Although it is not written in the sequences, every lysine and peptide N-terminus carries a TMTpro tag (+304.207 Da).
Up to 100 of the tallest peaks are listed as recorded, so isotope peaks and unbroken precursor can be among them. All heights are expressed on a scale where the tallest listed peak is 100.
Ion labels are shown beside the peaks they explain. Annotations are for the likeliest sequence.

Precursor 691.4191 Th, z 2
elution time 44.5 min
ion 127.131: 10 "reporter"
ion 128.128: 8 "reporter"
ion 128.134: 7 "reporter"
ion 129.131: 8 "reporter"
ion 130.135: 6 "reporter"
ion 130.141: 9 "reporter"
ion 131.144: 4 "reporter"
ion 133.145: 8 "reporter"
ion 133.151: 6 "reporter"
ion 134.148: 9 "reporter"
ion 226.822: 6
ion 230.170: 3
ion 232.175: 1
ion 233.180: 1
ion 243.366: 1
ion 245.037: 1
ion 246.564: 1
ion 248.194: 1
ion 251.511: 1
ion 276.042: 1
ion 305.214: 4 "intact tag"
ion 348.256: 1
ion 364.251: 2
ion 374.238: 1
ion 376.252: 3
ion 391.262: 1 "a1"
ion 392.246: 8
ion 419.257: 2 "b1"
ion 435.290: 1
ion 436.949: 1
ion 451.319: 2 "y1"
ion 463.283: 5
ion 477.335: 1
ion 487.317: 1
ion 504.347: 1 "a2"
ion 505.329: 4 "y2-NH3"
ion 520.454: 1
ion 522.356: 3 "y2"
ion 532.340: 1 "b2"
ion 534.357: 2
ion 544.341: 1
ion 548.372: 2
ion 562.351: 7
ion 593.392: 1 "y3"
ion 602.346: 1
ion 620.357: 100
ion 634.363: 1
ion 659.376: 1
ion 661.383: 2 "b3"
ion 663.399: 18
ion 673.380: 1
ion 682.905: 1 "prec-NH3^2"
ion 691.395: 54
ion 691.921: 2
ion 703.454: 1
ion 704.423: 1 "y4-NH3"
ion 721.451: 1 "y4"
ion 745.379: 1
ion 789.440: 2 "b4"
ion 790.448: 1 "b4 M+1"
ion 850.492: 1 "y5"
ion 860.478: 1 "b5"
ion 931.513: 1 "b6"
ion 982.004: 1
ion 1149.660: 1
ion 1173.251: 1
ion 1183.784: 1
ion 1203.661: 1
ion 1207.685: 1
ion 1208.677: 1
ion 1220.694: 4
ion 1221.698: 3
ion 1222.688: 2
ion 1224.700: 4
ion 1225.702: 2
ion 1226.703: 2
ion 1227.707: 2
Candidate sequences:
  NIEQAAK, 85%
PTMs: only the fixed ones
Error: +1.0 ppm
Intensity explained: 29%
Taxon: Bdellovibrio bacteriovorus
Measured neutral mass: 1380.824 Da
Residues the ladder does not order: none

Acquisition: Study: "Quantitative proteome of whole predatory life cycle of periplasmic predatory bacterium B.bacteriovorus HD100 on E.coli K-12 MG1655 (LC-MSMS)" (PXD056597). Species: Bdellovibrio bacteriovorus HD100. Experimental condition: strain: HD100 and K-12 MG1655; material: cell pellet; genotype: wild type; medium: Ca/HEPES buffer. Proteins were subjected to digestion with trypsin. The data come from Orbitrap Fusion Lumos.